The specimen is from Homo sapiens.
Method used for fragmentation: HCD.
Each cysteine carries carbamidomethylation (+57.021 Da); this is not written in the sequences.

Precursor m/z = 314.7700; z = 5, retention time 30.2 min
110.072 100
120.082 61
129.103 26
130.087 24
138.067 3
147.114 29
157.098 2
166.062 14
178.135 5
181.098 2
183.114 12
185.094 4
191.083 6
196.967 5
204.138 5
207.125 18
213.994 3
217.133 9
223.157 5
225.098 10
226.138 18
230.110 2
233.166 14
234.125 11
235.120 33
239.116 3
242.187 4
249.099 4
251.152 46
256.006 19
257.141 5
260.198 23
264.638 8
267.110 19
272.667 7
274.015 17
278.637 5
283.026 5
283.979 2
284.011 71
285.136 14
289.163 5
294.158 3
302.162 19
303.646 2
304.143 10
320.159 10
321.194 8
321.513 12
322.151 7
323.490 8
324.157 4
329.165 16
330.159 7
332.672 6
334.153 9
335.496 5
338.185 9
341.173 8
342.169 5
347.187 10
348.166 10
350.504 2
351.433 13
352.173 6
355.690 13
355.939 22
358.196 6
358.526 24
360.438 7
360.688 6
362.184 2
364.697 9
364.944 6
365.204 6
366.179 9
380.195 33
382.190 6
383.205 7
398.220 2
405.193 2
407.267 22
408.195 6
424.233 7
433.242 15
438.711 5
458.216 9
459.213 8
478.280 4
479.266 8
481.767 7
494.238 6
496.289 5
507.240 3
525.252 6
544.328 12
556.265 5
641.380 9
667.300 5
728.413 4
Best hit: LHEVQ[+0.9840]PHSPHFLK (95%)
Intensity explained: 45%; Protein match: KN motif and ankyrin repeat domain-containing protein 4 (KANK4, Q5T7N3); Position in protein: 802-814; Taxon: Homo sapiens; Precursor neutral mass: 1568.814 Da
Fragment ions: 110.072 immonium H; 120.082 immonium F; 251.152 b(2); 380.195 b(3); 147.114 y(1); 129.103 y(1)-H2O; 130.087 y(1)-NH3; 260.198 y(2); 407.267 y(3); 433.242 y(7)++; 321.513 y(8)+++; 544.328 y(4); 348.166 internal-HEV-H2O; 304.143 internal-PHS-H2O; 366.179 internal-HEV; 641.380 y(5); 459.213 internal-HSPH; 479.266 b(4); 321.194 y(5)++; 322.151 internal-PHS; 481.767 y(8)++; 272.667 y(4)++; 424.233 y(7)-H2O++; 382.190 internal-PHF; 223.157 a(2); 289.163 y(7)+++; 556.265 internal-PHSPH; 204.138 y(3)++; 242.187 y(2)-H2O; 728.413 y(6); 362.184 b(3)-H2O; 398.220 internal-HFL